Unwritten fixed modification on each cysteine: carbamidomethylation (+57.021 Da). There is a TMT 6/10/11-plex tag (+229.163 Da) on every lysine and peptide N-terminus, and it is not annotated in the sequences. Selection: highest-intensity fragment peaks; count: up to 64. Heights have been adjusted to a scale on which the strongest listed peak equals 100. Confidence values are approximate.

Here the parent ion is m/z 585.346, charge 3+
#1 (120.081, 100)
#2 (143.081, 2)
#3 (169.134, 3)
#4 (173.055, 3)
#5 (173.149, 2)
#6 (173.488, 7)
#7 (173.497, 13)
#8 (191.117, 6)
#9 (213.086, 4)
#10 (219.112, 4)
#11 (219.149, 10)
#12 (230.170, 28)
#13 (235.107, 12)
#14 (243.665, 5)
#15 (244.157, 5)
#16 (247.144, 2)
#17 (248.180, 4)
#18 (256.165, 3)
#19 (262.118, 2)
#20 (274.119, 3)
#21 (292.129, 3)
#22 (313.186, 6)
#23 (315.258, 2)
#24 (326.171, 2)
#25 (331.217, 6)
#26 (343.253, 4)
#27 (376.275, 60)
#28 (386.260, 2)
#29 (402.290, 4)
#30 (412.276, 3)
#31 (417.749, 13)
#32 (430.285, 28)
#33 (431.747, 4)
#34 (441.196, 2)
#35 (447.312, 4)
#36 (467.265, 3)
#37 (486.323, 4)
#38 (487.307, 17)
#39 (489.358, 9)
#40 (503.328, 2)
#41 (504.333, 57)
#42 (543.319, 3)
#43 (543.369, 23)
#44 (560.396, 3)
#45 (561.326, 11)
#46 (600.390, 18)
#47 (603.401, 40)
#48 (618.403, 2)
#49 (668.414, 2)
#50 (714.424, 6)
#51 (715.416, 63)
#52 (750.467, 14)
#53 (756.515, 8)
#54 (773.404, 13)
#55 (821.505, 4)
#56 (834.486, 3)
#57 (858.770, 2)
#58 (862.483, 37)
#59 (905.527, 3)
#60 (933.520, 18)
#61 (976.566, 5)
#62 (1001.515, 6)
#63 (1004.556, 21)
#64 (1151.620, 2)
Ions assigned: y1 = 376.275, y2 = 504.333, y3 = 603.401, y4 = 750.467, y5 = 821.505, b1 = 331.217, b2 = 430.285, b3 = 543.369, b4 = 600.390, b5 = 715.416, b6 = 862.483, b7 = 933.520, b8 = 1004.556, b9 = 1151.620, y2-H2O = 486.323, y2-NH3 = 487.307, y2-NH3^2+ = 244.157, b2-H2O = 412.276, a2 = 402.290, a6 = 834.486, a7 = 905.527, a8 = 976.566, AA internal = 143.081, GN[Deamidated] internal = 173.055, FA-CO internal = 191.117, FA internal = 219.112, FV-CO internal = 219.149, FV internal = 247.144, immonium F = 120.081, tag ion = 230.170
Call: TVLGN[Deamidated]FAAFVQK
Assignment confidence: high, 99%
Could also be: none in contention
Formula: C77[13C]8H134N16[15N]2O21; Matched intensity: 77%; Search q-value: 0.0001; Observed mass: 1753.016 Da; Residues the ladder does not order: none

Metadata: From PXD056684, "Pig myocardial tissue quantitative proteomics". The sample comes from Sus scrofa domesticus. The sample: strain: Large White; material: myocardial tissue. The proteins underwent trypsin digestion. MS instrument: Orbitrap Fusion | fragmentation: HCD.